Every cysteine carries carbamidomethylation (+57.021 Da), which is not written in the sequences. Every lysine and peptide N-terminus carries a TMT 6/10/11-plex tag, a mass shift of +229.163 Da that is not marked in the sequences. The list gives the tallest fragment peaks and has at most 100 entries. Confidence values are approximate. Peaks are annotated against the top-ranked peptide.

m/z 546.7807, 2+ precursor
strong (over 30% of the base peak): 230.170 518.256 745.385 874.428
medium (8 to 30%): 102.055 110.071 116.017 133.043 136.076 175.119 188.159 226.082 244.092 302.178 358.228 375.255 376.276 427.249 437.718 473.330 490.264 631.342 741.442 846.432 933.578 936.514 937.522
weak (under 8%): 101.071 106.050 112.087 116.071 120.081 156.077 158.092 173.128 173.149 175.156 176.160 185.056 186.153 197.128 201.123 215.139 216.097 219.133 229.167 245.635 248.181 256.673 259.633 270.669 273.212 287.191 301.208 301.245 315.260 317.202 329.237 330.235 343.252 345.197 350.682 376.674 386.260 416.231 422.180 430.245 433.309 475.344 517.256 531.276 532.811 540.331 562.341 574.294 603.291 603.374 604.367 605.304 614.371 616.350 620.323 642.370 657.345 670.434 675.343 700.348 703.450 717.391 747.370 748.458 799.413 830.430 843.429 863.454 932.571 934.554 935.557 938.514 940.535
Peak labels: 106.050 = y1 +S; 219.133 = y2 +I; 358.228 = b1 +Q; 518.256 = b2 +C; 631.342 = b3 +I; 745.385 = b4 +N; 874.428 = b5 +E; 201.123 = y2-H2O; 330.235 = a1; 490.264 = a2; 717.391 = a4; 846.432 = a5; 101.071 = Q immonium; 102.055 = E immonium; 133.043 = C(cam) immonium; 230.170 = intact tag
Likeliest peptide: QCINEIS
Confidence in the match: 99%
Runners-up: nothing close
Modified residues: only the fixed ones
Formula: C42[13C]4H78N11[15N]O16S
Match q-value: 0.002
Source protein: Secretoglobin family 1A member 1 (LOC102150542, A0A3Q2HLK8)
Observed mass: 1091.547 Da
Specificity: one end was not made by the enzyme
Order not fixed by the main ion series: none

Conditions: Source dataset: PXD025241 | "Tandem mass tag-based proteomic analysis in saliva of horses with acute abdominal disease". Sample source (organism): Equus caballus. Experimental condition: material: saliva; mixed conditions: acute abdominal disease and healthy horses with pooled internal standard. Proteolysis: trypsin. Run on Q Exactive Plus.